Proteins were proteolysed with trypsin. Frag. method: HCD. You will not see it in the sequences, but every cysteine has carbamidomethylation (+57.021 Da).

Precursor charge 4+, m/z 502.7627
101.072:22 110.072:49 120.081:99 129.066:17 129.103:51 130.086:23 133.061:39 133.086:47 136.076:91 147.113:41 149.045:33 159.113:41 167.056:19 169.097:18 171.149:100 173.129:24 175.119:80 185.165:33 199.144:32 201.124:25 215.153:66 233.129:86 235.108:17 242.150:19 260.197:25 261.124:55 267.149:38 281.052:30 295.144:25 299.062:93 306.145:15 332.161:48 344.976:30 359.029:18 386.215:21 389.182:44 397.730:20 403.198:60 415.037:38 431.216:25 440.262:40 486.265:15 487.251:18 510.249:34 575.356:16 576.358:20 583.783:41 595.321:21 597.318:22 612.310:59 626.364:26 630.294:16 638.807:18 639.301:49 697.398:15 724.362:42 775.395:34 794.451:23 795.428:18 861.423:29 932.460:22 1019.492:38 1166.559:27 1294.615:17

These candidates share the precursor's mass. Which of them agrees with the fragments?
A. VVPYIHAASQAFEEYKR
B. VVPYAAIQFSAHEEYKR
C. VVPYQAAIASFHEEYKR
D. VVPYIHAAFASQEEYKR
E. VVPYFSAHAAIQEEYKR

Answer: B (VVPYAAIQFSAHEEYKR).

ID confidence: confident
What each peak is:
101.072  immonium Q
110.072  immonium H
120.081  immonium F
136.076  immonium Y
171.149  a(2)
175.119  y(1)
199.144  b(2)
306.145  internal YAA
332.161  internal PYA
403.198  internal PYAA
431.216  y(6)^2+
510.249  y(8)^2+
583.783  y(9)^2+
595.321  y(4)
638.807  y(10)-H2O^2+
639.301  y(10)-NH3^2+
724.362  y(5)
775.395  y(13)^2+
861.423  y(6)
932.460  y(7)
1019.492  y(8)
1166.559  y(9)
1294.615  y(10)